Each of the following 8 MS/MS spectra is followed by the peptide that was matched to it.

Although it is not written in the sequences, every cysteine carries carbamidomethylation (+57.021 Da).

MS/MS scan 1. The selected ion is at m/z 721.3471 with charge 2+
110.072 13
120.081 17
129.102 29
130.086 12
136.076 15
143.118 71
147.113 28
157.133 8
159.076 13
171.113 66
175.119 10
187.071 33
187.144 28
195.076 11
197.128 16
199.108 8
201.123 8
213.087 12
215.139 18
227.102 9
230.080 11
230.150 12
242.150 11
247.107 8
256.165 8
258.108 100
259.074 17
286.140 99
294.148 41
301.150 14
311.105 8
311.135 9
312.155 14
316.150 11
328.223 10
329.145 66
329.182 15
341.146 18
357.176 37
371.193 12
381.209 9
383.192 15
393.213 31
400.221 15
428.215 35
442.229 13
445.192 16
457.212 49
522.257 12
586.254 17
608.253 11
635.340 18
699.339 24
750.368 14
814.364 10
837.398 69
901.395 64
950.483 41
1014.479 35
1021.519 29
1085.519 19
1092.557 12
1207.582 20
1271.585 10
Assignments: 147.113 y1 +K | 294.148 y2 +M[+15.9949] | 457.212 y3 +Y | 586.254 y4 +E | 699.339 y5 +L | 814.364 y6 +D | 901.395 y7 +S | 1014.479 y8 +I | 1085.519 y9 +A | 1271.585 y11 +DA | 171.113 b2 +VA | 286.140 b3 +D | 357.176 b4 +A | 428.215 b5 +A | 129.102 y1-H2O | 130.086 y1-NH3 | 230.150 y2-CH4SO | 393.213 y3-CH4SO | 522.257 y4-CH4SO | 635.340 y5-CH4SO | 750.368 y6-CH4SO | 837.398 y7-CH4SO | 950.483 y8-CH4SO | 1021.519 y9-CH4SO | 1092.557 y10-CH4SO | 1207.582 y11-CH4SO | 143.118 a2 | 329.182 a4 | 400.221 a5 | 159.076 int(AD-CO) | 187.071 int(AD) | 201.123 int(IS) | 256.165 int(AAI) | 258.108 int(ADA) | 311.105 int(YM[+15.9949]) | 316.150 int(ISD) | 329.145 int(ADAA) | 371.193 int(DAAI) | 445.192 int(SDLE) | 136.076 imm. Y
Peptide: VADAAISDLEYM[+15.9949]K, probability 99%
Elemental formula: C62H100N14O23S | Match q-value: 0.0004

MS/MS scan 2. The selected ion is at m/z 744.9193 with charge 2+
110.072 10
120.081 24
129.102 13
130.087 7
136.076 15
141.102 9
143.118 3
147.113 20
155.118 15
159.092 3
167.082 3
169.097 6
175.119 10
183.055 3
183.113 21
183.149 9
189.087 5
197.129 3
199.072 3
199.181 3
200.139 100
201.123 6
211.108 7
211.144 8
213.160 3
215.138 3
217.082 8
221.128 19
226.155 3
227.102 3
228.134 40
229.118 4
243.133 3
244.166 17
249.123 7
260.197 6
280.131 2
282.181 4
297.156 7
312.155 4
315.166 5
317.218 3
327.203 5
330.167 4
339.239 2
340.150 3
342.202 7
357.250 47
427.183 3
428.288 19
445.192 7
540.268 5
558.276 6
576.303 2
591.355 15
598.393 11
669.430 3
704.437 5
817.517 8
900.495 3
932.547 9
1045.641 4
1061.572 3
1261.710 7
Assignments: 147.113 y1 +K | 260.197 y2 +L | 357.250 y3 +P | 428.288 y4 +A | 591.355 y5 +Y | 704.437 y6 +I | 817.517 y7 +L | 932.547 y8 +D | 1045.641 y9 +L | 1261.710 y11 +SE | 228.134 b2 +NL | 315.166 b3 +S | 129.102 y1-H2O | 130.087 y1-NH3 | 339.239 y3-H2O | 211.108 b2-NH3 | 297.156 b3-H2O | 427.183 b4-NH3 | 540.268 b5-NH3 | 200.139 a2 | 141.102 int(AP-CO) | 169.097 int(AP) | 183.113 int(LS-H2O) | 183.149 int(PL-CO) | 189.087 int(SE-CO) | 199.072 int(SE-H2O) | 201.123 int(LS) | 211.144 int(PL) | 215.138 int(EL-CO) | 217.082 int(SE) | 229.118 int(LD) | 243.133 int(EL) | 282.181 int(APL) | 312.155 int(LSE-H2O) | 330.167 int(LSE) | 342.202 int(LDL) | 445.192 int(SELD) | 136.076 imm. Y
Peptide: NLSELDLIYAPLK, probability 99%
Elemental formula: C69H113N15O21 | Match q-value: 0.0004

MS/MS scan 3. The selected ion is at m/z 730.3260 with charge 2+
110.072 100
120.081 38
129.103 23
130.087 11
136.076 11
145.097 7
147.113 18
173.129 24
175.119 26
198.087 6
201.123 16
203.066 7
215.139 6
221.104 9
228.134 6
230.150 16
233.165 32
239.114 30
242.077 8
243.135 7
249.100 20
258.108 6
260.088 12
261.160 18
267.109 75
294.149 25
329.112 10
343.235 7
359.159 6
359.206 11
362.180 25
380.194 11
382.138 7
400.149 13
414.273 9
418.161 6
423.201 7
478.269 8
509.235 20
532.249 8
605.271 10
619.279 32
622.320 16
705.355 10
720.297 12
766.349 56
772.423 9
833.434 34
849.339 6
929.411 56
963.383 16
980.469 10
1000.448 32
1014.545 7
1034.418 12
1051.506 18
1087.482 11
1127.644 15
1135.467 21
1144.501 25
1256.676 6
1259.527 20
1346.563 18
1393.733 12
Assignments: 175.119 y1 +R | 532.249 y4 +DQN | 619.279 y5 +S | 766.349 y6 +F | 929.411 y7 +Y | 1000.448 y8 +A | 1087.482 y9 +S | 1144.501 y10 +G | 1259.527 y11 +D | 1346.563 y12 +S | 201.123 b2 +IS | 173.129 a2 | 242.077 int(SDG-H2O) | 260.088 int(SDG) | 120.081 imm. F | 136.076 imm. Y
Peptide: ISDGSAYFSDQNR, probability 99%
Elemental formula: C61H90N18O24 | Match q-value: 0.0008

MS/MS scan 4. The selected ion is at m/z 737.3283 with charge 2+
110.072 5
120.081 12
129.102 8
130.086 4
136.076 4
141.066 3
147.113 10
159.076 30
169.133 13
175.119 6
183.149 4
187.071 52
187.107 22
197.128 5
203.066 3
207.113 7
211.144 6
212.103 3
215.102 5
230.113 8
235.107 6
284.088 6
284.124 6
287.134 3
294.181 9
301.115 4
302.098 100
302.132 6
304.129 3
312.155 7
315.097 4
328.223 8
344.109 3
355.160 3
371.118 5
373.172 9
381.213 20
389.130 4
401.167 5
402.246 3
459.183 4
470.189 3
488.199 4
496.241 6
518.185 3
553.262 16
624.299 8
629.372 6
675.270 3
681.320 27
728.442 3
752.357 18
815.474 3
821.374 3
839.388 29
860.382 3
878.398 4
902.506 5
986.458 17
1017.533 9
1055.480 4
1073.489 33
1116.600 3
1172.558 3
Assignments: 147.113 y1 +K | 294.181 y2 +F | 381.213 y3 +S | 496.241 y4 +D | 553.262 y5 +G | 624.299 y6 +A | 681.320 y7 +G | 752.357 y8 +A | 839.388 y9 +S | 986.458 y10 +F | 1073.489 y11 +S | 1172.558 y12 +V | 187.071 b2 +DA | 302.098 b3 +D | 401.167 b4 +V | 488.199 b5 +S | 129.102 y1-H2O | 130.086 y1-NH3 | 821.374 y9-H2O | 1055.480 y11-H2O | 284.088 b3-H2O | 470.189 b5-H2O | 159.076 a2 | 373.172 a4 | 187.107 int(VS) | 203.066 int(DS) | 207.113 int(SF-CO) | 215.102 int(DV) | 235.107 int(SF) | 284.124 int(DVS-H2O) | 287.134 int(SAGA) | 301.115 int(GAGD) | 302.132 int(DVS) | 120.081 imm. F
Peptide: DADVSFSAGAGDSFK, probability 99%
Elemental formula: C63H92N16O25 | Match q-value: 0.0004

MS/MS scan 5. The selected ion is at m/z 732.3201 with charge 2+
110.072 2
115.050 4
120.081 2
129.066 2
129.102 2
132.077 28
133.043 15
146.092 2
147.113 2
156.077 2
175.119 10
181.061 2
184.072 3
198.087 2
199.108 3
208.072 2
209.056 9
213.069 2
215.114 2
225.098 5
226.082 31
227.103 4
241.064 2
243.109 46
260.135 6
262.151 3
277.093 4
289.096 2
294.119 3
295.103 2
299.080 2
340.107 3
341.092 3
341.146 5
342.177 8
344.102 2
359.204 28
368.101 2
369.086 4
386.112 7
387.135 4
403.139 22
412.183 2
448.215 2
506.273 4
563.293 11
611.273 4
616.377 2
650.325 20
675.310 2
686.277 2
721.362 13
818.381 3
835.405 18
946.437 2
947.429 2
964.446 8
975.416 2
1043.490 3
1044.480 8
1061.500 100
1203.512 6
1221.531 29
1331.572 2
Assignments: 175.119 y1 +R | 262.151 y2 +S | 359.204 y3 +P | 506.273 y4 +F | 563.293 y5 +G | 650.325 y6 +S | 721.362 y7 +A | 835.405 y8 +N | 964.446 y9 +E | 1061.500 y10 +P | 1221.531 y11 +C | 611.273 y11++ | 243.109 b2 +NQ | 403.139 b3 +C | 342.177 y3-NH3 | 818.381 y8-NH3 | 946.437 y9-H2O | 947.429 y9-NH3 | 1043.490 y10-H2O | 1044.480 y10-NH3 | 1203.512 y11-H2O | 1331.572 y12-H2O | 225.098 b2-H2O | 226.082 b2-NH3 | 386.112 b3-NH3 | 215.114 a2 | 199.108 int(PE-CO) | 227.103 int(PE) | 289.096 int(QC) | 341.146 int(PEN) | 387.135 int(CPE) | 412.183 int(PENA) | 120.081 imm. F | 133.043 imm. C(cam)
Peptide: NQCPENASGFPSR, probability 99%
Elemental formula: C59H90N20O22S | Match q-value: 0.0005

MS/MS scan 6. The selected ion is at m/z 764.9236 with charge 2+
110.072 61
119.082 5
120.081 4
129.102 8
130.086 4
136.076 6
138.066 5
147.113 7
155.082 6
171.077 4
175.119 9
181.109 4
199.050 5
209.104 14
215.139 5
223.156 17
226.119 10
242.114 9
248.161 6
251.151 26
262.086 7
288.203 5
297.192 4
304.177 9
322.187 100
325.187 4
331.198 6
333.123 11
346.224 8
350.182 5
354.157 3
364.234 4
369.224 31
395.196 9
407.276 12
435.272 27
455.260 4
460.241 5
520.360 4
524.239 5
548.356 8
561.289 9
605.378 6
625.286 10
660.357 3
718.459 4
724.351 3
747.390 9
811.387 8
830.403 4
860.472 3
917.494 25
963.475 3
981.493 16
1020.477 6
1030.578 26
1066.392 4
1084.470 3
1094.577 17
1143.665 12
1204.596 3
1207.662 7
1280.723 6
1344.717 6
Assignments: 147.113 y1 +K | 248.161 y2 +T | 395.196 y3 +M[+15.9949] | 524.239 y4 +E | 625.286 y5 +T | 724.351 y6 +V | 811.387 y7 +S | 981.493 y9 +GL | 1094.577 y10 +L | 1207.662 y11 +L | 1344.717 y12 +H | 322.187 b3 +IAH | 435.272 b4 +L | 548.356 b5 +L | 605.378 b6 +G | 718.459 b7 +L | 129.102 y1-H2O | 130.086 y1-NH3 | 331.198 y3-CH4SO | 460.241 y4-CH4SO | 561.289 y5-CH4SO | 660.357 y6-CH4SO | 747.390 y7-CH4SO | 860.472 y8-CH4SO | 917.494 y9-CH4SO | 963.475 y9-H2O | 1030.578 y10-CH4SO | 1143.665 y11-CH4SO | 1280.723 y12-CH4SO | 304.177 b3-H2O | 407.276 a4 | 520.360 a5 | 181.109 int(AH-CO) | 209.104 int(AH) | 223.156 int(HL-CO) | 251.151 int(HL) | 364.234 int(HLL) | 110.072 imm. H
Peptide: IAHLLGLSVTEM[+15.9949]TK, probability 99%
Elemental formula: C67H117N17O21S | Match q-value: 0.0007

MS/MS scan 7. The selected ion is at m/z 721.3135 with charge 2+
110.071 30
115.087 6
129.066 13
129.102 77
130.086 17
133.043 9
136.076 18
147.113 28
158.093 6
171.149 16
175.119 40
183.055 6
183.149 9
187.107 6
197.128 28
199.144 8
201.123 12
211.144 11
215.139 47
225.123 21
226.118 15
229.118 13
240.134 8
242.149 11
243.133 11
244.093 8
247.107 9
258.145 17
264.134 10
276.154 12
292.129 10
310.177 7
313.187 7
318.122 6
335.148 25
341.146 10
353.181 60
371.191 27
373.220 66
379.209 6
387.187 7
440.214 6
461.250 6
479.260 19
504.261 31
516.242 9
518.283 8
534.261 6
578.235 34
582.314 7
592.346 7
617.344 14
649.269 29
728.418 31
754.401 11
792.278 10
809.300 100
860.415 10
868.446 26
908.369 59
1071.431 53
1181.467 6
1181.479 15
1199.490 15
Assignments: 175.119 y1 +R | 335.148 y2 +C | 578.235 y5 +GGE | 649.269 y6 +A | 809.300 y7 +C | 908.369 y8 +V | 1071.431 y9 +Y | 1199.490 y10 +Q | 243.133 b2 +EI | 371.191 b3 +Q | 158.093 y1-NH3 | 318.122 y2-NH3 | 792.278 y7-NH3 | 1181.479 y10-H2O | 225.123 b2-H2O | 353.181 b3-H2O | 516.242 b4-H2O | 215.139 a2 | 129.066 int(AG) | 242.149 int(IQ) | 244.093 int(GGE) | 264.134 int(QY-CO) | 292.129 int(QY) | 133.043 imm. C(cam) | 136.076 imm. Y
Peptide: EIQYVCAGGECR, probability 99%
Elemental formula: C58H92N18O21S2 | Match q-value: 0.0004

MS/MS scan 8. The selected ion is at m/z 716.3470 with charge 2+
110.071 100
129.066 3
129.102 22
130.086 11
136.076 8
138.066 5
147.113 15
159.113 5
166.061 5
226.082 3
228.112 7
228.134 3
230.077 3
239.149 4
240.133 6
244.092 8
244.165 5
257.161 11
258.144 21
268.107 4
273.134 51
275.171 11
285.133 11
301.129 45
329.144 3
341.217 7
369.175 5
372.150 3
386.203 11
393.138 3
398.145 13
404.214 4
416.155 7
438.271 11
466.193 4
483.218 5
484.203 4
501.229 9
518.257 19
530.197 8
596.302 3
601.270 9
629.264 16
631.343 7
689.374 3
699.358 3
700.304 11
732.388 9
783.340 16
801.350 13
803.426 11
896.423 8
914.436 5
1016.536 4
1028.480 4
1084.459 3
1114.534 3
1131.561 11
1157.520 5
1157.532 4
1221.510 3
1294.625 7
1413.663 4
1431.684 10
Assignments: 147.113 y1 +K | 275.171 y2 +Q | 404.214 y3 +E | 518.257 y4 +N | 631.343 y5 +I | 732.388 y6 +T | 803.426 y7 +A | 1016.536 y9 +NV | 1131.561 y10 +D | 1294.625 y11 +Y | 301.129 b2 +HY | 416.155 b3 +D | 530.197 b4 +N | 629.264 b5 +V | 700.304 b6 +A | 801.350 b7 +T | 914.436 b8 +I | 1028.480 b9 +N | 1157.520 b10 +E | 129.102 y1-H2O | 130.086 y1-NH3 | 257.161 y2-H2O | 258.144 y2-NH3 | 386.203 y3-H2O | 501.229 y4-NH3 | 1114.534 y10-NH3 | 398.145 b3-H2O | 783.340 b7-H2O | 896.423 b8-H2O | 273.134 a2 | 601.270 a5 | 1431.684 precursor | 226.082 int(NE-H2O) | 228.134 int(IN) | 230.077 int(DN) | 244.092 int(NE) | 329.144 int(DNV) | 372.150 int(NEQ) | 393.138 int(YDN) | 110.071 imm. H | 136.076 imm. Y
Peptide: HYDNVATINEQK, probability 99%
Elemental formula: C61H94N18O22 | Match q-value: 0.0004

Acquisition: Species in the dataset: Spodoptera frugiperda and Trichoplusia ni. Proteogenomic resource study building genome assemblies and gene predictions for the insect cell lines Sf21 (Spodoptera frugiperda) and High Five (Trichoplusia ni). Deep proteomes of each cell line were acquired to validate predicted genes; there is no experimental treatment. Digested with trypsin. Note that fragments of known charge are reported as if singly charged.